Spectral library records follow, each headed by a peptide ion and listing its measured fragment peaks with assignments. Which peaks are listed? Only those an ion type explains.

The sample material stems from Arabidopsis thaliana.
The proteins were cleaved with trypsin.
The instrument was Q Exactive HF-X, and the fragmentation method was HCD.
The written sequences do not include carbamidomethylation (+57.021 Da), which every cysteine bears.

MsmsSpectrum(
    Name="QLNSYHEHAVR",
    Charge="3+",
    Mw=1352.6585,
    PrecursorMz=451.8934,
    peaks=[
    (101.071, 6, "a1"),
    (102.055, 21, "imm E"),
    (110.071, 100, "imm H"),
    (112.087, 7, "imm R-NH3"),
    (136.075, 21, "imm Y"),
    (158.092, 10, "y1-NH3"),
    (175.119, 55, "y1"),
    (345.226, 6, "y3"),
    (374.695, 10, "y6²⁺"),
    (443.222, 18, "b4"),
    (482.284, 9, "y4"),
    (505.235, 18, "b8²⁺"),
    (611.328, 9, "y5"),
    (748.385, 5, "y6")
]
)
Probability correct: 0.99

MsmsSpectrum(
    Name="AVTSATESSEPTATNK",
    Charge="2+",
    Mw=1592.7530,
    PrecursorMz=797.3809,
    peaks=[
    (129.102, 22, "y1-H2O"),
    (143.118, 64, "a2"),
    (171.113, 63, "b2"),
    (242.113, 30, "int(TSA-H2O)"),
    (254.149, 11, "b3-H2O"),
    (260.124, 10, "int(TSA)"),
    (261.157, 28, "y2"),
    (272.160, 20, "b3"),
    (341.183, 24, "b4-H2O"),
    (362.204, 26, "y3"),
    (412.223, 17, "b5-H2O"),
    (433.242, 21, "y4"),
    (613.331, 11, "y6-H2O"),
    (614.320, 13, "y6-NH3"),
    (631.341, 100, "y6"),
    (760.383, 13, "y7"),
    (847.416, 25, "y8"),
    (934.447, 44, "y9"),
    (1063.488, 22, "y10"),
    (1164.527, 44, "y11")
]
)
Probability correct: 0.99

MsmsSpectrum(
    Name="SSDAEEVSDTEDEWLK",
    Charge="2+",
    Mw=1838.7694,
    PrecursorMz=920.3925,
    peaks=[
    (102.055, 13, "imm E"),
    (129.102, 50, "y1-H2O"),
    (130.087, 16, "y1-NH3"),
    (147.076, 15, "a2"),
    (147.113, 37, "y1"),
    (157.061, 20, "b2-H2O"),
    (159.075, 16, "int(DA-CO)"),
    (159.091, 15, "imm W"),
    (175.071, 25, "b2"),
    (187.071, 27, "int(DA)"),
    (201.087, 42, "int(AE)"),
    (241.082, 14, "int(EE-H2O)"),
    (259.091, 33, "int(EE)"),
    (260.197, 24, "y2"),
    (272.087, 63, "b3-H2O"),
    (274.102, 16, "int(SDA)"),
    (290.098, 100, "b3"),
    (316.113, 28, "int(DAE)"),
    (330.129, 30, "int(AEE)"),
    (333.140, 13, "a4"),
    (343.124, 19, "b4-H2O"),
    (361.135, 44, "b4"),
    (445.153, 25, "int(DAEE)"),
    (446.276, 47, "y3"),
    (472.167, 29, "b5-H2O"),
    (490.177, 30, "b5"),
    (575.320, 29, "y4"),
    (601.208, 26, "b6-H2O"),
    (619.219, 27, "b6"),
    (690.351, 20, "y5"),
    (1035.464, 24, "y8"),
    (1122.495, 99, "y9"),
    (1221.562, 40, "y10"),
    (1350.610, 24, "y11")
]
)
Probability correct: 0.99

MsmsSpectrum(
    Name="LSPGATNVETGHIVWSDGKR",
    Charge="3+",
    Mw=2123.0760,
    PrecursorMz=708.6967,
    peaks=[
    (110.071, 52, "imm H"),
    (127.087, 12, "int(PG-CO)"),
    (155.081, 45, "int(PG)"),
    (159.091, 7, "imm W"),
    (173.128, 45, "a2"),
    (175.118, 46, "y1"),
    (201.123, 30, "b2"),
    (216.097, 12, "int(TN)"),
    (226.118, 40, "int(PGA)"),
    (327.168, 9, "int(PGAT)"),
    (360.234, 71, "y3"),
    (425.175, 7, "int(ETGH)"),
    (441.210, 7, "int(PGATN)"),
    (475.265, 9, "y4"),
    (562.293, 33, "y5"),
    (628.332, 13, "y11²⁺"),
    (641.992, 56, "y18³⁺"),
    (642.326, 72, "y18³⁺ M+1"),
    (683.841, 10, "y12-H2O²⁺"),
    (692.853, 17, "y12²⁺"),
    (742.384, 16, "y13²⁺"),
    (748.372, 86, "y6"),
    (799.406, 20, "y14²⁺"),
    (847.441, 100, "y7"),
    (849.929, 29, "y15²⁺"),
    (885.448, 17, "y16²⁺"),
    (905.447, 13, "y17-NH3²⁺"),
    (913.960, 46, "y17²⁺"),
    (960.524, 38, "y8"),
    (962.491, 32, "y18²⁺"),
    (1097.584, 11, "y9"),
    (1154.605, 15, "y10"),
    (1255.659, 17, "y11"),
    (1384.690, 17, "y12")
]
)
Probability correct: 0.99